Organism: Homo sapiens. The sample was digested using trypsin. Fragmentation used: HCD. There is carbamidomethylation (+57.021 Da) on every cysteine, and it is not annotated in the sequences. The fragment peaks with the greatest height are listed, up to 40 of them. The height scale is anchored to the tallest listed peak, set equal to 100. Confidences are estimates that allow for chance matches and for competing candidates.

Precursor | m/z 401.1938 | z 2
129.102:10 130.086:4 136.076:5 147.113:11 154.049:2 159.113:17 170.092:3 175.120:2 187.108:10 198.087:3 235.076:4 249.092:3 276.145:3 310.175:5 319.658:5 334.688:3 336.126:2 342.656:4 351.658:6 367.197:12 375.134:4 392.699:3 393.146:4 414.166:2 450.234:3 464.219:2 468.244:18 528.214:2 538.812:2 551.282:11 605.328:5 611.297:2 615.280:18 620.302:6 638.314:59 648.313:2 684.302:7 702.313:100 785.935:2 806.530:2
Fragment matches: y1-H2O at 129.102, y1-NH3 at 130.086, imm(Y) at 136.076, y1 at 147.113, a2 at 159.113, b2 at 187.108, internal SM[+15.9949] at 235.076, internal M[+15.9949]T at 249.092, y2 at 310.175, y6-CH4SO^2+ at 319.658, y6-H2O^2+ at 342.656, y6^2+ at 351.658, y3 at 367.197, internal SM[+15.9949]TG at 393.146, y4-H2O at 450.234, y4 at 468.244, y5-CH4SO at 551.282, y5 at 615.280, y6-CH4SO at 638.314, y6-H2O at 684.302, y6 at 702.313
Proposed peptide: VSM[+15.9949]TGYK
Reliability: 0.99
PTMs: oxidation on M3; Formula: C34H56N8O12S; Precursor error: -1.0 ppm; Bond coverage: 6 of 6; Protein's organism: Homo sapiens; Order not shown by the fragments: none